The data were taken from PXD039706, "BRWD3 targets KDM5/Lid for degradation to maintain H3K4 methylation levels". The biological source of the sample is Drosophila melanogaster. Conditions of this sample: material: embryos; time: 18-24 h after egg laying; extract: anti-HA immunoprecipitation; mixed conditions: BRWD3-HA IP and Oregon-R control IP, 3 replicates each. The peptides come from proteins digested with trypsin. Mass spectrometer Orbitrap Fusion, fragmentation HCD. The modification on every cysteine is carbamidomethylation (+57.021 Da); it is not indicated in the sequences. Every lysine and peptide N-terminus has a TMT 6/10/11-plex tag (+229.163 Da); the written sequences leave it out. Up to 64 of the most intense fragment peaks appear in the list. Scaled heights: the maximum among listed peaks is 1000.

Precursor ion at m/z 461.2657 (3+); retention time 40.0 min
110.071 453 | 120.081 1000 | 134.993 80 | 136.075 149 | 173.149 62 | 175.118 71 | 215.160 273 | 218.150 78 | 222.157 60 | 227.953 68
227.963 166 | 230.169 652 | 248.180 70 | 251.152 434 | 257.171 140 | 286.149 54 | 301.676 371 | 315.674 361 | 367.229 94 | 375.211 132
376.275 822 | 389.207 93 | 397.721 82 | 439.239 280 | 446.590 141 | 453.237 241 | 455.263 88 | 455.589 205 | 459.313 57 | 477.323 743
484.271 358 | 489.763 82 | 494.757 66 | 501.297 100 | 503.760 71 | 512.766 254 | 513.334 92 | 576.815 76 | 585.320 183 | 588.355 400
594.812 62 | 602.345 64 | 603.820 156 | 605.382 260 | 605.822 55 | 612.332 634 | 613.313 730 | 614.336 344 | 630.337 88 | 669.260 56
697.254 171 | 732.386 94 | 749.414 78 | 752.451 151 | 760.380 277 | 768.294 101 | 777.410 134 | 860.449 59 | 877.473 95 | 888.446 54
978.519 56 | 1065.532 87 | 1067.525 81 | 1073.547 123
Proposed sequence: RDEFQTK (prob. 0.99)
Modified residues: only the fixed ones
Elemental formula: C55[13C]8H102N14[15N]2O18
Explained intensity: 62%
Bond coverage: 5 of 6
Precursor neutral mass: 1380.775 Da
Peak annotations: 120.081 [imm(F)] | 230.169 [tag ion] | 251.152 [b2^2] | 315.674 [b3^2] | 376.275 [y1] | 389.207 [b4^2] | 453.237 [b5^2] | 455.263 [p-H2O^3] | 455.589 [p-NH3^3] | 459.313 [y2-H2O] | 477.323 [y2] | 484.271 [b2-NH3] | 494.757 [b6-H2O^2] | 501.297 [b2] | 503.760 [b6^2] | 588.355 [y3-NH3] | 602.345 [a3] | 605.382 [y3] | 612.332 [b3-H2O] | 613.313 [b3-NH3] | 630.337 [b3] | 749.414 [a4] | 752.451 [y4] | 760.380 [b4-NH3] | 777.410 [b4] | 888.446 [b5-NH3]